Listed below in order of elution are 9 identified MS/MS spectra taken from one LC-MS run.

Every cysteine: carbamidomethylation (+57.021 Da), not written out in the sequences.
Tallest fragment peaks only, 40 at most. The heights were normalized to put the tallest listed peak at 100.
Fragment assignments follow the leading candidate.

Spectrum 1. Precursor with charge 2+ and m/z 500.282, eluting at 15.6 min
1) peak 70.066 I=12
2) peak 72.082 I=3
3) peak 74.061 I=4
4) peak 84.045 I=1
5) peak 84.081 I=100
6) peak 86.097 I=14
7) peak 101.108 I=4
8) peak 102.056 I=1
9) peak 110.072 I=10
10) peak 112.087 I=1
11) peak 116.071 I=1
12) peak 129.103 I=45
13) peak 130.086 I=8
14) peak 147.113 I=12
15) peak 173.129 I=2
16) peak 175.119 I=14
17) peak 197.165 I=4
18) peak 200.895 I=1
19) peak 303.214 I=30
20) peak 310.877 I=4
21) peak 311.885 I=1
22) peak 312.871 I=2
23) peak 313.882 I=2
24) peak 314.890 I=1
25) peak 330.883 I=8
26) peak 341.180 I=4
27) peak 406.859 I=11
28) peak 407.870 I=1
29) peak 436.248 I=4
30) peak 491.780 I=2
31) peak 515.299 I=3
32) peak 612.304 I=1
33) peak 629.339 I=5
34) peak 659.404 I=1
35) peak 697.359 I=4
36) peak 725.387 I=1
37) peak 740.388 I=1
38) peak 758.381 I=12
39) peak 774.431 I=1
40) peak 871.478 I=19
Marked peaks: 84.081 is imm K-NH3, 303.214 is y2+, 871.478 is y7+, 175.119 is y1+, 86.097 is imm L/I, 758.381 is y6+, 70.066 is imm P, 629.339 is y5+, 101.108 is a1+, 697.359 is b6+, 515.299 is y4+, 612.304 is y5-NH3+, 112.087 is imm R-NH3, 84.045 is imm E-H2O, 102.056 is imm E
Best hit: KLENPDKR
Est. probability: 99%
Theoretical neutral mass: 998.5509 Da
Observed mass: 998.549 Da
Residues the ladder does not order: P5-D6

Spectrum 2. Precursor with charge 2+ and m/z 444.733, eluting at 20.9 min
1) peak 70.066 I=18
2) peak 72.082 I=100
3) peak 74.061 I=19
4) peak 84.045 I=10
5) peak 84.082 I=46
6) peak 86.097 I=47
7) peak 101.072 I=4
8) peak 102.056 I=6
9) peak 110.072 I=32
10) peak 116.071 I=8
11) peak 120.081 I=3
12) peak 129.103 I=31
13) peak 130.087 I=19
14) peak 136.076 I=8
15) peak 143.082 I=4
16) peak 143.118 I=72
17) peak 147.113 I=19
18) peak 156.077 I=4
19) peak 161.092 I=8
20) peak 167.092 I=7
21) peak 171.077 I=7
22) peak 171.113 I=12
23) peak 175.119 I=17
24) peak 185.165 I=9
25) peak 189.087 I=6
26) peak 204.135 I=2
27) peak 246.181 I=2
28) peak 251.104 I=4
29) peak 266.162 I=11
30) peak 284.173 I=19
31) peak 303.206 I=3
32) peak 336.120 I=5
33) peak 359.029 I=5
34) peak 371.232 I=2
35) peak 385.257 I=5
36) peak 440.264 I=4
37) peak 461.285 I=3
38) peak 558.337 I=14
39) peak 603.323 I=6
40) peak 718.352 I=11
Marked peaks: 72.082 is imm V, 143.118 is a2+, 84.082 is imm K-NH3, 110.072 is imm H, 129.103 is y1-H2O+, 284.173 is y2+, 147.113 is y1+, 130.087 is y1-NH3+, 171.113 is b2+, 266.162 is y2-H2O+, 718.352 is y6+, 136.076 is imm Y, 603.323 is y5+, 336.120 is int(DYG), 440.264 is y4+
Best hit: AVDYGVHK
Est. probability: 99%
Theoretical neutral mass: 887.4501 Da
Observed mass: 887.451 Da
Residues the ladder does not order: A1-V2, G5-V6

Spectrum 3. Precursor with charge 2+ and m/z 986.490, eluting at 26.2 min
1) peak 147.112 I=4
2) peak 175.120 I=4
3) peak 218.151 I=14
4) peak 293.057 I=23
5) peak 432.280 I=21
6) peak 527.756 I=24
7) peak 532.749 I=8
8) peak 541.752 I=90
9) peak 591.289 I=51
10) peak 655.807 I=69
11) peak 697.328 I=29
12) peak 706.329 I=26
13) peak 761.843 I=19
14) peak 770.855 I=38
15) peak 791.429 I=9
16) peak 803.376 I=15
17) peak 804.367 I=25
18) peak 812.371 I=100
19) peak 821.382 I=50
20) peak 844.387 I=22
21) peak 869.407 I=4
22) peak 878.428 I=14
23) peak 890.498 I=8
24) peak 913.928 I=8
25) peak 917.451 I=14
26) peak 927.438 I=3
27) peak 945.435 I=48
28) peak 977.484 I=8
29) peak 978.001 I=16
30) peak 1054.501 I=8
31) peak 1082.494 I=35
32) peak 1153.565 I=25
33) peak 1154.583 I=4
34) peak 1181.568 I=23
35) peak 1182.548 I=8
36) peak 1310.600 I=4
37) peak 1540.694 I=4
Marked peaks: 812.371 is b16-H2O++, 541.752 is b11++, 655.807 is b13++, 591.289 is b12++, 821.382 is b16++, 945.435 is b10+, 770.855 is b15++, 1082.494 is b11+, 697.328 is b14-H2O++, 706.329 is b14++, 1153.565 is a12+, 1181.568 is b12+, 844.387 is b9+, 432.280 is y4+, 761.843 is b15-H2O++, 218.151 is y2+, 791.429 is y7+, 890.498 is y8+, 532.749 is b11-H2O++, 977.484 is precursor-H2O++, 1054.501 is a11+, 1310.600 is b13+, 147.112 is y1+, 869.407 is b17-NH3++, 1540.694 is b15+, 927.438 is b10-H2O+
Best hit: RESTGAGANTHVETETLAK
Est. probability: 99%
Theoretical neutral mass: 1970.9657 Da
Observed mass: 1970.965 Da
Residues the ladder does not order: R1-N9

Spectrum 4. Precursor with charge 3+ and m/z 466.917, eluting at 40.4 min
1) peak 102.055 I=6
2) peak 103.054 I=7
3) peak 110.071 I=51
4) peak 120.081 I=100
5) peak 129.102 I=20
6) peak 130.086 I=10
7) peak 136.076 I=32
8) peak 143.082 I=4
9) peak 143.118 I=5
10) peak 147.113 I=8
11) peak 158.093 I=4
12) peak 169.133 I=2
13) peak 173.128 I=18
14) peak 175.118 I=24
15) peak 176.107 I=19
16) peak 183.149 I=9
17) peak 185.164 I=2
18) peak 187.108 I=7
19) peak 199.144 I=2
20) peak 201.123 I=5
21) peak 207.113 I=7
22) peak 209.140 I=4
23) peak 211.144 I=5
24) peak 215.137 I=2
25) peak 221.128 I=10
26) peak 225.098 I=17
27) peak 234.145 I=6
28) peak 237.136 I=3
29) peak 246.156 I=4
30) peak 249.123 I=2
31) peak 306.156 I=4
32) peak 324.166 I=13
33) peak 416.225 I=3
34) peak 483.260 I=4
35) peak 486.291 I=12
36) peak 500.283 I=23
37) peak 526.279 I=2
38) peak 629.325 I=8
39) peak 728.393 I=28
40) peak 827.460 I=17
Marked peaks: 120.081 is imm F, 110.071 is imm H, 728.393 is y6+, 175.118 is y1+, 500.283 is y4+, 173.128 is int(TV-CO), 827.460 is y7+, 225.098 is int(SH), 324.166 is int(VSH), 221.128 is a2+, 629.325 is y5+, 187.108 is int(VS), 102.055 is imm E, 201.123 is int(TV), 483.260 is y4-NH3+, 306.156 is int(VSH-H2O), 158.093 is y1-NH3+, 209.140 is int(HV-CO), 237.136 is int(HV), 199.144 is int(VV), 526.279 is y9++, 249.123 is b2+
Best hit: FTVSHVVEPVER
Est. probability: 99%
Theoretical neutral mass: 1397.7303 Da
Observed mass: 1397.729 Da
Residues the ladder does not order: F1-T2, S4-H5, P9-E11

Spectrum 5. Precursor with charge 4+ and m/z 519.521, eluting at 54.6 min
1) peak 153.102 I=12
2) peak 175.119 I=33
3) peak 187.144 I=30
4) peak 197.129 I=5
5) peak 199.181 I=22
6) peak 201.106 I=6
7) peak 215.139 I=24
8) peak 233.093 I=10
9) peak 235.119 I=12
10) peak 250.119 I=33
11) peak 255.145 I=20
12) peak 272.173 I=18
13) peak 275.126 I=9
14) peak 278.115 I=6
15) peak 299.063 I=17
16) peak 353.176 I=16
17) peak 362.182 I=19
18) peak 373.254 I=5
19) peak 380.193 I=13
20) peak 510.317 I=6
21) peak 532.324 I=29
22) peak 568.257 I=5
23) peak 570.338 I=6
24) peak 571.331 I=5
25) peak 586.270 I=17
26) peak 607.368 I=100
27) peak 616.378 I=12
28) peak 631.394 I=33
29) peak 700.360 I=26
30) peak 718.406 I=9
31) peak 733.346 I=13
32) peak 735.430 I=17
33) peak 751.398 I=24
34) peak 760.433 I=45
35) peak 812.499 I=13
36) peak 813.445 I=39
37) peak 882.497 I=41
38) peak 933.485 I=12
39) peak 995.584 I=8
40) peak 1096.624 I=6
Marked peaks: 607.368 is y5+, 882.497 is y7+, 175.119 is y1+, 215.139 is a2+, 362.182 is b3-H2O+, 735.430 is y6+, 586.270 is b5-H2O+, 733.346 is b6-H2O+, 380.193 is b3+, 235.119 is int(PH), 718.406 is y6-NH3+, 275.126 is int(HH), 995.584 is y8+, 510.317 is y4+, 1096.624 is y9+, 373.254 is y3+
Best hit: EIHHSFPMTLFQPHVVR
Est. probability: 99%
Theoretical neutral mass: 2074.0571 Da
Observed mass: 2074.055 Da
Residues the ladder does not order: E1-H3, H4-M8

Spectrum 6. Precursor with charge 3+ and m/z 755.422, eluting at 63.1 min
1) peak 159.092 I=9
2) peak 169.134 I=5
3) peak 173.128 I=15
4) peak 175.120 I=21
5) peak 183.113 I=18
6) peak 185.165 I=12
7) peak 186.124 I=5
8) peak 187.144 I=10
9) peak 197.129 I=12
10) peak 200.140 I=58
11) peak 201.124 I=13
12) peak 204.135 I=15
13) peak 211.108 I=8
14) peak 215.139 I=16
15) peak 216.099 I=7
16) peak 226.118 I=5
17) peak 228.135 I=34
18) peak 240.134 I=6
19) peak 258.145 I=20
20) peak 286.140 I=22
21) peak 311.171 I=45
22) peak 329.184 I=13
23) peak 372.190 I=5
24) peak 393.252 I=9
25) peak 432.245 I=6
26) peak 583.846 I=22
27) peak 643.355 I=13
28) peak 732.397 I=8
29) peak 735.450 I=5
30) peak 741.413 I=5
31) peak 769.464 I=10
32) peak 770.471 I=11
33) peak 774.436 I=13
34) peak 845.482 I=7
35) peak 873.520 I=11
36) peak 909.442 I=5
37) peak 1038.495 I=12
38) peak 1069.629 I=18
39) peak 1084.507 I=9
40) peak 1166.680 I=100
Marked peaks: 1166.680 is y11+, 200.140 is a2+, 311.171 is b3-H2O+, 228.135 is b2+, 583.846 is y11++, 286.140 is int(VGE), 258.145 is y2-H2O+, 183.113 is int(TV-H2O), 1069.629 is y10+, 215.139 is int(LT), 173.128 is int(TV-CO), 329.184 is b3+, 201.124 is int(TV), 774.436 is y7+, 197.129 is int(PV), 873.520 is y8+, 187.144 is int(LT-CO), 393.252 is int(PPVV), 211.108 is b2-NH3+, 432.245 is y4+, 372.190 is int(GDAK), 169.134 is int(PV-CO)
Best hit: NLTVGELGDAKPPVVTLQGVEK
Est. probability: 90%
Theoretical neutral mass: 2263.2424 Da
Observed mass: 2263.244 Da
Residues the ladder does not order: N1-L2, V4-K11, P13-V14, T16-Q18, G19-K22

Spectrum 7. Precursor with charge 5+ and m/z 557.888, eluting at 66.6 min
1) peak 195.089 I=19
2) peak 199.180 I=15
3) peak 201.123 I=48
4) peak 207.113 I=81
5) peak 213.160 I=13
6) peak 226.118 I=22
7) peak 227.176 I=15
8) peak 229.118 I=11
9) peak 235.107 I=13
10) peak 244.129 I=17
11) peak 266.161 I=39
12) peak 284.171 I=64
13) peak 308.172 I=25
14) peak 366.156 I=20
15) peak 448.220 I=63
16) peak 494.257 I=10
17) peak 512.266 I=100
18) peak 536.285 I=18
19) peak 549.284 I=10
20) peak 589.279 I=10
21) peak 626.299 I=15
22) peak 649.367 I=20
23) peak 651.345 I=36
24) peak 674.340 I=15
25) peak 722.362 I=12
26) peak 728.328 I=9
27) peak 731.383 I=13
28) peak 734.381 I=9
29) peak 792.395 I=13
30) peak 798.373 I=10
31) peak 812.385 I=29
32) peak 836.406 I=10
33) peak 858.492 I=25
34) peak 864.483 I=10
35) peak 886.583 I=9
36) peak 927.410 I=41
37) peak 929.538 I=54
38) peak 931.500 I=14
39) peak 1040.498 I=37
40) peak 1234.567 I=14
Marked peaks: 512.266 is y4+, 207.113 is int(SF-CO), 284.171 is y2+, 201.123 is b2+, 927.410 is y7+, 266.161 is y2-H2O+, 1040.498 is y8+, 812.385 is y6+, 308.172 is int(LGH), 366.156 is int(PMH), 195.089 is int(GH), 244.129 is int(DK), 199.180 is int(LL-CO), 626.299 is y5+, 227.176 is int(LL), 674.340 is y11++, 1234.567 is y10+, 235.107 is int(SF), 213.160 is int(VL), 722.362 is y12-NH3++, 229.118 is int(EV), 836.406 is y14-NH3++, 494.257 is y4-H2O+, 589.279 is y9++, 549.284 is b9++
Best hit: LSSFDKYKQEVLLGHLDWNPMHK
Est. probability: 99%
Theoretical neutral mass: 2784.4058 Da
Observed mass: 2784.404 Da
Residues the ladder does not order: L1-S2, S3-Q9, E10-L12, P20-M21, H22-K23

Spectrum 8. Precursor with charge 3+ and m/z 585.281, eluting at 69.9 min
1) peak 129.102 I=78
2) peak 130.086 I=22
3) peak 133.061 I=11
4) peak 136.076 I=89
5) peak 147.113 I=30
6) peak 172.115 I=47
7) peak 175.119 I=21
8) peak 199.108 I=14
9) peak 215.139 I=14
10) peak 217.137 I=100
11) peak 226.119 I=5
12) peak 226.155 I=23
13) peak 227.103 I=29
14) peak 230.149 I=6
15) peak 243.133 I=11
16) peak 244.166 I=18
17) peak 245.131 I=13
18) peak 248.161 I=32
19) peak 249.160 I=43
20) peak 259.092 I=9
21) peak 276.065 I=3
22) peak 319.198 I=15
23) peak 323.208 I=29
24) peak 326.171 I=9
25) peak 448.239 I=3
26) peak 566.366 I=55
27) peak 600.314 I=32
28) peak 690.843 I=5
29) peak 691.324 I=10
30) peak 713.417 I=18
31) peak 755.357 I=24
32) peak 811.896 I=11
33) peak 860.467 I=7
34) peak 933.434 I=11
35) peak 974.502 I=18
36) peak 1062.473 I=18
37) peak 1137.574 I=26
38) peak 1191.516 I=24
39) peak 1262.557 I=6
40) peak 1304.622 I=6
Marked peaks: 217.137 is a2+, 129.102 is y1-H2O+, 248.161 is y2+, 147.113 is y1+, 755.357 is y12++, 130.086 is y1-NH3+, 319.198 is y3+, 245.131 is b2+, 811.896 is y13++, 230.149 is y2-H2O+, 448.239 is y4+
Best hit: MLEEIEREFEEATK
Est. probability: 99%
Theoretical neutral mass: 1752.8240 Da
Observed mass: 1752.821 Da
Residues the ladder does not order: E3-E10

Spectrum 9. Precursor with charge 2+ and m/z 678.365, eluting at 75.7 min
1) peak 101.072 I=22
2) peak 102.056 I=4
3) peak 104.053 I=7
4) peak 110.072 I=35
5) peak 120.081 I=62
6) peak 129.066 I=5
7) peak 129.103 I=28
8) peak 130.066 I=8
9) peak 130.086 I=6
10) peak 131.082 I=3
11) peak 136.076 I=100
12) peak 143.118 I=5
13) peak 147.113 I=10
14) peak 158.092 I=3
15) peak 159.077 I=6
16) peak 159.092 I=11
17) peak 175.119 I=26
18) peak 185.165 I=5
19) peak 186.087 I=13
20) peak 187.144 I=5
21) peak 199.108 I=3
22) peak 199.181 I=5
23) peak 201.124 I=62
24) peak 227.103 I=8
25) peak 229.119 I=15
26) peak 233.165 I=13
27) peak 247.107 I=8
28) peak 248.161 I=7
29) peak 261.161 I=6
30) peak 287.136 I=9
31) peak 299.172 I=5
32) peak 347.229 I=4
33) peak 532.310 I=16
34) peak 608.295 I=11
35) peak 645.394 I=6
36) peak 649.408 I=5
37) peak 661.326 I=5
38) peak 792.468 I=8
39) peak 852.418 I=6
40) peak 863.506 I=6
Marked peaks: 136.076 is imm Y, 120.081 is imm F, 201.124 is a2+, 129.103 is y1-H2O+, 101.072 is imm Q, 532.310 is y5+, 229.119 is b2+, 186.087 is int(GQ), 233.165 is int(FI-CO), 147.113 is y1+, 792.468 is y7+, 248.161 is y2+, 261.161 is int(FI), 645.394 is y6+, 130.086 is y1-NH3+, 863.506 is y8+, 299.172 is int(IGQ), 347.229 is y3+, 158.092 is int(GQ-CO)
Best hit: DIYTAFIGQVTK
Est. probability: 99%
Theoretical neutral mass: 1354.7133 Da
Observed mass: 1354.715 Da
Residues the ladder does not order: D1-I2, Y3-T4, G8-Q9

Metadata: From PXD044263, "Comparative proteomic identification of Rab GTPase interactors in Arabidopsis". Source organism: Arabidopsis thaliana. The sample: strain: Col-0; material: roots; treatment: naphthyl acetic acid; dose: 5 µM; time: 3 days after treatment (17 days growth); medium: 0.3x Murashige and Skoog, 1% sucrose, liquid; extract: anti-GFP co-immunoprecipitation of crosslinked microsomes. enzyme=trypsin. Measurements were performed with Q Exactive as the instrument.